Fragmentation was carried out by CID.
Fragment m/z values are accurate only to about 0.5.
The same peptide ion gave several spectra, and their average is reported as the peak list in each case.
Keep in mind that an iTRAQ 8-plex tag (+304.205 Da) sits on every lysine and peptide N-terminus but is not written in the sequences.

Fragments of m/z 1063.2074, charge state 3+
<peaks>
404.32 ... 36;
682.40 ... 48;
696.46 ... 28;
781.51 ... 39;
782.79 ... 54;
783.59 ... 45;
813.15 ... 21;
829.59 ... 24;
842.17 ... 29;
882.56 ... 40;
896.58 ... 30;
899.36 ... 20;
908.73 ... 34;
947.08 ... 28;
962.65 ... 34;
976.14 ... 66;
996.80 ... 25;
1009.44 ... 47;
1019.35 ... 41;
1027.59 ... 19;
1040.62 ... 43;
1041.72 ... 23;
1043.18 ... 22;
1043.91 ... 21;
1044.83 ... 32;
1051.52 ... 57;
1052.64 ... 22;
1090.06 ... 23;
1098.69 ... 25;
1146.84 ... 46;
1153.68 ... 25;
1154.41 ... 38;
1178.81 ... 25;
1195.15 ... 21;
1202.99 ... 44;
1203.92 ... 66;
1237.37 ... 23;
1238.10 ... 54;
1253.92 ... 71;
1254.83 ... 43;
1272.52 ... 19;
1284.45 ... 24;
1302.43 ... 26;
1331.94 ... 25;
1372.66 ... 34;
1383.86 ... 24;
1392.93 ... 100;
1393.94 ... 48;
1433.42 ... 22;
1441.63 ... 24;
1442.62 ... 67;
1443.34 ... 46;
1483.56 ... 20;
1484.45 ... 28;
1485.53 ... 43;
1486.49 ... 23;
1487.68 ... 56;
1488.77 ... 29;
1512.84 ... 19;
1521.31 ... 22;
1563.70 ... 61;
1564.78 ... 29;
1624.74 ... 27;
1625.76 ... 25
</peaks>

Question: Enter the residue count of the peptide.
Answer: Length: 24 residues.

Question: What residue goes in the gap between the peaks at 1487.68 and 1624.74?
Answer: Observed difference: 137.06. Matching residue: histidine (H). Residue mass: 137.06.

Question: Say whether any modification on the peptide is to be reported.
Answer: Modifications to report: none.

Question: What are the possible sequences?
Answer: VYDVTPFMDDHPGGDEVLLSSTGK (99%)

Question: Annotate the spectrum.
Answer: b1 404.32 | b3 682.40 | y4 696.46 | b4 781.51 | y13^2 782.79 | b11^2 813.15 | y14-18^2 842.17 | b5 882.56 | y6 896.58 | y15^2 908.73 | b15^2 976.14 | y7 1009.44 | b16^2 1040.62 | b17^2 1090.06 | a7 1098.69 | b18^2 1146.84 | y19^2 1153.68 | b19^2 1202.99 | y20^2 1203.92 | y21^2 1253.92 | b22-18^2 1331.94 | b9 1372.66 | y23-18^2 1383.86 | y23^2 1392.93 | b10 1487.68 | b10 M+1 1488.77 | y13 1563.70 | y13 M+1 1564.78 | b11 1624.74 | b11 M+1 1625.76